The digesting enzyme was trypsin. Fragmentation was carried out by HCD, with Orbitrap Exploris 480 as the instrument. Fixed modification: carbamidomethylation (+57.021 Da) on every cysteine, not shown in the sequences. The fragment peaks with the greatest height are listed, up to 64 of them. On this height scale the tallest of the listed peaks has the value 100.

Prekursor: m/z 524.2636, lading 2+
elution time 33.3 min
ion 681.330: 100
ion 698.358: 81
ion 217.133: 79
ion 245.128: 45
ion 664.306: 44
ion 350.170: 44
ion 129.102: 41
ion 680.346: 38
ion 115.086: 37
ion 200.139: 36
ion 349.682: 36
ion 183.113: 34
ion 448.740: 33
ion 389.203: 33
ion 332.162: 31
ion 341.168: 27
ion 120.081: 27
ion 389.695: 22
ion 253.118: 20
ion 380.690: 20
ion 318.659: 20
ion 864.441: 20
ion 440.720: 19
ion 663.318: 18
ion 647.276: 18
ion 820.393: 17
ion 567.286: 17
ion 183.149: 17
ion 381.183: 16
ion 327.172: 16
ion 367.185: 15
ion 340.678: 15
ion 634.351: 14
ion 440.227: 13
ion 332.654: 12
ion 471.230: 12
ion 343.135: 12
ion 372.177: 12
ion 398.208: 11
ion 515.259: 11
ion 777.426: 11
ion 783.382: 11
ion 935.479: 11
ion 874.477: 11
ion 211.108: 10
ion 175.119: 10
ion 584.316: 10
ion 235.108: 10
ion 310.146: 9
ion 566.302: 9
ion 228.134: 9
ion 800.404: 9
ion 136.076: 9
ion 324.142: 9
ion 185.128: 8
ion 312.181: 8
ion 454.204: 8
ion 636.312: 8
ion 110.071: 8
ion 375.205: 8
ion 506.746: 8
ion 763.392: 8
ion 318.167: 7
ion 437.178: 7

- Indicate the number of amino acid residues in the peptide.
  Its length is 9 residues.

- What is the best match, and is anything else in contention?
  QVKNNNPFS
Estimated probability: 0.95

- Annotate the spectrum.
  120.08 immonium F | 200.14 a2+ | 211.11 b2-NH3+ | 217.13 PF-CO internal | 228.13 b2+ | 235.11 y2-H2O+ | 245.13 PF internal | 253.12 y2+ | 332.16 y3-H2O+ | 340.68 b6-H2O++ | 341.17 b6-NH3++ | 343.14 NNN internal | 349.68 b6++ | 350.17 y3+ | 389.20 b7-H2O++ | 389.70 b7-NH3++ | 398.21 b7++ | 471.23 KNNN internal | 515.26 precursor-H2O++ | 566.30 b5-H2O+ | 567.29 b5-NH3+ | 584.32 b5+ | 680.35 b6-H2O+ | 681.33 b6-NH3+ | 698.36 b6+ | 820.39 y7+